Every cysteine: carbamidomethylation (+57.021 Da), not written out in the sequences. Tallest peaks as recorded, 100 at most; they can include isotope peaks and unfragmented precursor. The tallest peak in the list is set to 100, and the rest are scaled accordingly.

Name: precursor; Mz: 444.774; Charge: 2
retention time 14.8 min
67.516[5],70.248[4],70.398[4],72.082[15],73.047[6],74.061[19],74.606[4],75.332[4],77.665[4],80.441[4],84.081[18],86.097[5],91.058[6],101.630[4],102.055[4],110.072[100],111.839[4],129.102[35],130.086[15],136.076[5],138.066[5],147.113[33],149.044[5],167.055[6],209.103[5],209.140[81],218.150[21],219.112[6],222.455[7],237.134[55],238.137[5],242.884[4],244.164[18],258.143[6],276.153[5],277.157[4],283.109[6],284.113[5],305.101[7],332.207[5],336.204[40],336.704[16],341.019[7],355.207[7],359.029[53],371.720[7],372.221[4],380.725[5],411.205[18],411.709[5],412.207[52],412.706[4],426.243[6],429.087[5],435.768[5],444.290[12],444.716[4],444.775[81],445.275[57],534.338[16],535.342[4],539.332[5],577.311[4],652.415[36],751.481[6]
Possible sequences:
1) HVLLAHAK - near certain, 99%
Elemental formula: C41H69N13O9 | Bonds covered: 7 of 7 | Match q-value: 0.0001 | Measured neutral mass: 887.533 Da
Assigned peaks: 72.08 [imm(V)]; 84.08 [imm(K-NH3)]; 86.10 [imm(L/I)]; 110.07 [imm(H)]; 129.10 [y1-H2O+]; 130.09 [y1-NH3+]; 147.11 [y1+]; 209.10 [AH internal]; 209.14 [a2+]; 218.15 [y2+]; 237.13 [b2+]; 238.14 [b2+ 13C]; 332.21 [b3-H2O+]; 336.20 [b6++]; 336.70 [b6++ 13C]; 355.21 [y3+]; 371.72 [b7++]; 372.22 [b7++ 13C]; 426.24 [y4+]; 435.77 [precursor-H2O++]; 444.78 [precursor++]; 445.28 [precursor++ 13C]; 534.34 [b5+]; 535.34 [b5+ 13C]; 539.33 [y5+]; 652.42 [y6+]; 751.48 [y7+]

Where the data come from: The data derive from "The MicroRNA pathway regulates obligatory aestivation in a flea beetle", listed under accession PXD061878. The biological material was derived from Psylliodes chrysocephalus. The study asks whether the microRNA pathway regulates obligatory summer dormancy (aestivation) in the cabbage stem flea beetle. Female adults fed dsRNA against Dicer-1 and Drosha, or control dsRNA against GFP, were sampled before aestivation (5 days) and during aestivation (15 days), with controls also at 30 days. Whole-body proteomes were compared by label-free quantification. Whole bodies of four females pooled, urea/thiourea extraction, chloroform/methanol precipitation, trypsin digestion in RapiGest, C18 StageTip cleanup; nano-LC reversed phase on Q Exactive HF, data-dependent top-10 HCD, label-free quantification in MaxQuant. Sample details: material: whole body, adult females (pool of 4). Digestion protease: trypsin. The peptide ions were fragmented by HCD.